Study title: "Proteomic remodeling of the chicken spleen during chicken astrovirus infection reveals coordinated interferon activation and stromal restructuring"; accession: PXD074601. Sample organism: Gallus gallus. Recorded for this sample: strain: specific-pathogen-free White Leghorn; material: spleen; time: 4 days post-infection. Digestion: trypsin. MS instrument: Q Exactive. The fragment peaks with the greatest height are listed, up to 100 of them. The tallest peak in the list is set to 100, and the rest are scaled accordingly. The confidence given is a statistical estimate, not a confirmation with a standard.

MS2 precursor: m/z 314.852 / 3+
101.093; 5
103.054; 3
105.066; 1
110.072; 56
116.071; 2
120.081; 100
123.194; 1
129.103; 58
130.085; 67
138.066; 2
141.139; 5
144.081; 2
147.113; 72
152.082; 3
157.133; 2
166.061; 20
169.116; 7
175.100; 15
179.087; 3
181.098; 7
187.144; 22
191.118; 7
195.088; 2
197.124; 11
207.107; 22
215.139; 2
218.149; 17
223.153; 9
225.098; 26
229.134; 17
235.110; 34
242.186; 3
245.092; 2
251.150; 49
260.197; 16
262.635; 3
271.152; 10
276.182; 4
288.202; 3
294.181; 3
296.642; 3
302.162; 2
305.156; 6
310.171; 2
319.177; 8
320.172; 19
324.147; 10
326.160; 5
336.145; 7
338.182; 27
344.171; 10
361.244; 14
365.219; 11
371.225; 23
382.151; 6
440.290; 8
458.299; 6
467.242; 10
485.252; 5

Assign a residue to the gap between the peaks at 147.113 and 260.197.
Taking the difference yields 113.084, in agreement with leucine or isoleucine (L/I), residue mass 113.084.

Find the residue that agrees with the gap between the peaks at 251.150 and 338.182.
Gap: 87.032 | Match: serine (S) | Residue mass: 87.032

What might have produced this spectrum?
IHSFPTLK (confidence 0.99)

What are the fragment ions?
110.072 -> imm. H, 120.081 -> imm. F, 129.103 -> y1-H2O, 130.085 -> y1-NH3, 147.113 -> y1, 187.144 -> internal TL-CO, 215.139 -> internal TL, 223.153 -> a2, 225.098 -> internal HS, 235.110 -> internal SF, 242.186 -> y2-H2O, 251.150 -> b2, 260.197 -> y2, 294.181 -> y5-H2O++, 320.172 -> b3-H2O, 338.182 -> b3, 361.244 -> y3, 440.290 -> y4-H2O, 458.299 -> y4, 467.242 -> b4-H2O, 485.252 -> b4

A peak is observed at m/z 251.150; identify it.
That's b2 at m/z 251.150, in other words the first 2 residues (IH), charge 1+.

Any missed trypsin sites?
No, none.

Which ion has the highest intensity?
Assignment for m/z 120.081: imm. F, i.e. the immonium ion of phenylalanine.